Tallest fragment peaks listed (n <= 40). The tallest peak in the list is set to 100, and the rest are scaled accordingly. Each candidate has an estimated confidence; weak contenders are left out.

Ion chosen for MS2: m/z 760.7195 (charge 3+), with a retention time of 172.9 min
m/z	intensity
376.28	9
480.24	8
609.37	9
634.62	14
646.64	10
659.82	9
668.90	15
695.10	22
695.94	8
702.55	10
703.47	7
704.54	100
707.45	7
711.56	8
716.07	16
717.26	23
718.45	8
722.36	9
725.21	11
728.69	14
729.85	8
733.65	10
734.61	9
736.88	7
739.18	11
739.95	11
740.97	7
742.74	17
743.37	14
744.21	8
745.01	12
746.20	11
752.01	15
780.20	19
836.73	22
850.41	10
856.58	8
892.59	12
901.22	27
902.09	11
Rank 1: [+229.1629]-HSLPDLPYDYGALEPHIN, probability 70%
Measured neutral mass: 2279.137 Da
What each peak is:
376.28	9	?
480.24	8	y4
609.37	9	y5
634.62	14	b9^2
646.64	10	y11^2
659.82	9	?
668.90	15	?
695.10	22	y12^2
695.94	8	?
702.55	10	?
703.47	7	?
704.54	100	y6-18
707.45	7	?
711.56	8	?
716.07	16	b10^2
717.26	23	?
718.45	8	?
722.36	9	y6
725.21	11	?
728.69	14	?
729.85	8	?
733.65	10	?
734.61	9	?
736.88	7	?
739.18	11	?
739.95	11	?
740.97	7	?
742.74	17	?
743.37	14	?
744.21	8	?
745.01	12	?
746.20	11	?
752.01	15	?
780.20	19	b12^2
836.73	22	b13^2
850.41	10	y8
856.58	8	?
892.59	12	b6
901.22	27	b14^2
902.09	11	?

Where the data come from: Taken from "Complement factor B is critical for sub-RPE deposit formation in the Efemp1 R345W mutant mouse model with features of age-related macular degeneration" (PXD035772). The sample derives from Mus musculus. Proteins were proteolysed with trypsin. Mass spectrometer Orbitrap Fusion Lumos, fragmentation CID. Fragment m/z values are accurate only to about 0.5.